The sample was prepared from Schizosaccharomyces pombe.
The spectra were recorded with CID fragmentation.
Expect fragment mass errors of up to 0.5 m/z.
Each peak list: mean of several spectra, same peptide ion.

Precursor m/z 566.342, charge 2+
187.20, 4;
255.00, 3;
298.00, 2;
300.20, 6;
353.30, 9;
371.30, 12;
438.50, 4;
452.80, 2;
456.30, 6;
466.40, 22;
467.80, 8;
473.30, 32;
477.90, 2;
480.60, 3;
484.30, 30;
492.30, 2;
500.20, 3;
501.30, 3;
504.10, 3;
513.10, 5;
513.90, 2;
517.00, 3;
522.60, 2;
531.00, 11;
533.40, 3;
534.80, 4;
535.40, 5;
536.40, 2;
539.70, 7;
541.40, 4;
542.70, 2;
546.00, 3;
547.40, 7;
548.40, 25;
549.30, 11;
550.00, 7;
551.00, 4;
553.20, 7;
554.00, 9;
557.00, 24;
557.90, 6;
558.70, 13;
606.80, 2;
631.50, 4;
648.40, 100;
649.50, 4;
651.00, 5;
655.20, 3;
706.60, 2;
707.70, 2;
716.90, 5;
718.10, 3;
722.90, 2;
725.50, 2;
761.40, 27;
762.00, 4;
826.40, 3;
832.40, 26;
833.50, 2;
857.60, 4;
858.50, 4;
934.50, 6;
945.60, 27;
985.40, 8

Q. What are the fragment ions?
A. y5 = 648.40, y6 +I = 761.40, y7 +A = 832.40, y8 +I = 945.60, y8^2+ = 473.30, b2 +SV = 187.20, b3 +I = 300.20, b4 +A = 371.30, b5 +I = 484.30, b8 +PLY = 857.60, y4-H2O = 533.40, b4-H2O = 353.30, b5-H2O = 466.40, a5 = 456.30, y5 M+1 = 649.50, y7 M+1 = 833.50

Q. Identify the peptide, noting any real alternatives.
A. SVIAIPLYQK 0.99

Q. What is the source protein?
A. Peroxide stress-activated histidine kinase mak3 (mak3, O74539), residues 1579 to 1588.

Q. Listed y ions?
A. y5, y6, y7 and y8.

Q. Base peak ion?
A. m/z 648.40, ion y5, the last 5 residues (PLYQK), charge 1+.

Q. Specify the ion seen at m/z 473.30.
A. m/z 473.30 corresponds to y8^2+, i.e. the last 8 residues (IAIPLYQK), charge 2+.